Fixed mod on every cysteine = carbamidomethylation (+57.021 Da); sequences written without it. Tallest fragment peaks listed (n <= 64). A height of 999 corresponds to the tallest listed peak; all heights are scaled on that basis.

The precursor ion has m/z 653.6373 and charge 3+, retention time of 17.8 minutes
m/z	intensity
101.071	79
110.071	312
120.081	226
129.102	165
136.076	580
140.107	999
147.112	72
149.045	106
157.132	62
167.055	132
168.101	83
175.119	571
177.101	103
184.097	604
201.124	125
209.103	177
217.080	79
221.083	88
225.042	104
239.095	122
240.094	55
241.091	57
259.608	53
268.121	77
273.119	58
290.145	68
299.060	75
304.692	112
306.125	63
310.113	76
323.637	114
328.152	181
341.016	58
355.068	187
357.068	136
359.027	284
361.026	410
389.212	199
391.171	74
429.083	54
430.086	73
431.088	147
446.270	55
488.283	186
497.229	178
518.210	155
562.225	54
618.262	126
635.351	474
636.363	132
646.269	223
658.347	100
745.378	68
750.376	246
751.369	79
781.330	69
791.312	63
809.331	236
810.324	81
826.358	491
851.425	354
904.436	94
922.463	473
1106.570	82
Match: HAHGDQYK(+100.02)ATDFVVDR, 99%
PTMs: succinylation on K8 | Formula: C85H123N25O29 | Monoisotopic mass: 1957.8919 Da | Precursor error: -0.9 ppm | Cleavages seen: 12 of 15 | From protein: Isocitrate dehydrogenase [NADP], mitochondrial (Idh2, P54071) | Location: 173-188 | Protein's organism: Mus musculus | Precursor neutral mass: 1957.890 Da | Order not shown by the fragments: H1-A2, H3-D5
Marked peaks: 175.119 -> y1 +R | 290.145 -> y2 +D | 389.212 -> y3 +V | 488.283 -> y4 +V | 635.351 -> y5 +F | 750.376 -> y6 +D | 851.425 -> y7 +T | 922.463 -> y8 +A | 209.103 -> b2 +HA | 518.210 -> b5 +HGD | 259.608 -> b5++ | 646.269 -> b6 +Q | 323.637 -> b6++ | 809.331 -> b7 +Y | 273.119 -> y2-NH3 | 328.152 -> b3-H2O | 217.080 -> int. TD | 310.113 -> int. HGD | 101.071 -> imm(Q) | 110.071 -> imm(H) | 120.081 -> imm(F) | 136.076 -> imm(Y)

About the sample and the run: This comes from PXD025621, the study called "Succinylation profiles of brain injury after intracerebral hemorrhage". Organism of origin: Mus musculus. Brain tissue lysed in urea buffer with nicotinamide and trichostatin A, trypsin-digested, succinyllysine peptides enriched with antibody beads, C18 ZipTip desalting; EASY-nLC 1200 reverse-phase gradient, Q Exactive HF(-X) data-dependent HCD, label-free quantification. Experimental condition: strain: C57BL/6; material: brain tissue; treatment: sham (saline injection); time: 3 days after surgery; extract: succinyllysine-enriched peptides. For digestion, trypsin was used. These are HCD spectra acquired on Q Exactive HF.